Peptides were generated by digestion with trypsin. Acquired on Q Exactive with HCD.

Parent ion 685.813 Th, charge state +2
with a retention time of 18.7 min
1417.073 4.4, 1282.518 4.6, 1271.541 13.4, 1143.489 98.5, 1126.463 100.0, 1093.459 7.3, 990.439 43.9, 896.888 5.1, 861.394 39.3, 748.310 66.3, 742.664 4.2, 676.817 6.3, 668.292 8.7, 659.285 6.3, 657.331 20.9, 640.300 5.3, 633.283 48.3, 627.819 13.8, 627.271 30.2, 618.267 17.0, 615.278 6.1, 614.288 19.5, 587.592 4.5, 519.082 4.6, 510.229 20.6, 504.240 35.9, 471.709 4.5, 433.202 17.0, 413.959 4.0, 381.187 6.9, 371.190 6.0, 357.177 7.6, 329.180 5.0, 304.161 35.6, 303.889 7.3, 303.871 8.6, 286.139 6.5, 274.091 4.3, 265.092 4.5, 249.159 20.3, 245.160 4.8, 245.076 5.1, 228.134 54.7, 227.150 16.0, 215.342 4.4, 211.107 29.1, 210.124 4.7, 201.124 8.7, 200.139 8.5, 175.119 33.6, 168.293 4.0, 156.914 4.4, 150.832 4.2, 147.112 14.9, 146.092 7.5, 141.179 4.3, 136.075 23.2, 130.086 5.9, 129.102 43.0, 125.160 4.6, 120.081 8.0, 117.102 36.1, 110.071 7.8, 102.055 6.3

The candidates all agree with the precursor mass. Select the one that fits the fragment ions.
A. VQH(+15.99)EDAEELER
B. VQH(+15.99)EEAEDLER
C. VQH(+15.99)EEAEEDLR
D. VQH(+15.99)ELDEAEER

D, namely VQH(+15.99)ELDEAEER. b and y ions with a match: 9 for A, 9 for B, 8 for C and 13 for D.

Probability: 90%
Fragment annotation: immonium E = 102.055, immonium H = 110.071, y1+ = 175.119, a2+ = 200.139, b2-H2O+ = 210.124, b2-NH3+ = 211.107, b2+ = 228.134, DE internal = 245.076, y2+ = 304.161, b3+ = 381.187, y3+ = 433.202, y4+ = 504.240, b4+ = 510.229, y5-H2O+ = 615.278, y10-H2O++ = 627.271, y5+ = 633.283, y6+ = 748.310, y7+ = 861.394, y8+ = 990.439, y9-NH3+ = 1126.463, y9+ = 1143.489, y10+ = 1271.541